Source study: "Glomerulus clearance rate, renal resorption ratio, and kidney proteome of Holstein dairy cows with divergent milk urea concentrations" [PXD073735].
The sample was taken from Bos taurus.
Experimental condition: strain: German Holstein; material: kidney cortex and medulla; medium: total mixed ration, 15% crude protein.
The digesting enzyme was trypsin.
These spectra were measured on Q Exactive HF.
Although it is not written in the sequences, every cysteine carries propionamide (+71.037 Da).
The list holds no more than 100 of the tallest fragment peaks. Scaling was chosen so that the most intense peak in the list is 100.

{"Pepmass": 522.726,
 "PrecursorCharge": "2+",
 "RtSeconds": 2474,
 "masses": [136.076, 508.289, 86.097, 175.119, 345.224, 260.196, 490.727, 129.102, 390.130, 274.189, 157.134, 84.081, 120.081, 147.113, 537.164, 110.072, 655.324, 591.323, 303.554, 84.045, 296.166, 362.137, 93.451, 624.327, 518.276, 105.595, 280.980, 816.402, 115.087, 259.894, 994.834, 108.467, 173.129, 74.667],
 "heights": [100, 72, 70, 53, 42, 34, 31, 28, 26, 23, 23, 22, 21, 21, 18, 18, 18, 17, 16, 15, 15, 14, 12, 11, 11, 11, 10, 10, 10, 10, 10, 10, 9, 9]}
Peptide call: [Gln->pyro-Glu]-QDYM[Oxidation]YAVR (confident)
Bond coverage: 5 of 7
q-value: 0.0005
From protein: NADH dehydrogenase [ubiquinone] 1 subunit C2 (NDUFC2, Q02827)
Protein positions: 79-86
Neutral mass: 1043.437 Da
Order not fixed by the main ion series: Q1-Y3
Peak identities:
- a1, 84.045
- Imm-Y, 136.076
- y1, 175.119
- y2, 274.189
- y3, 345.224
- a3, 362.137
- b3, 390.130
- precursor-CH4SO^2, 490.727
- y4, 508.289
- b4, 537.164
- y5-CH4SO, 591.323
- y5, 655.324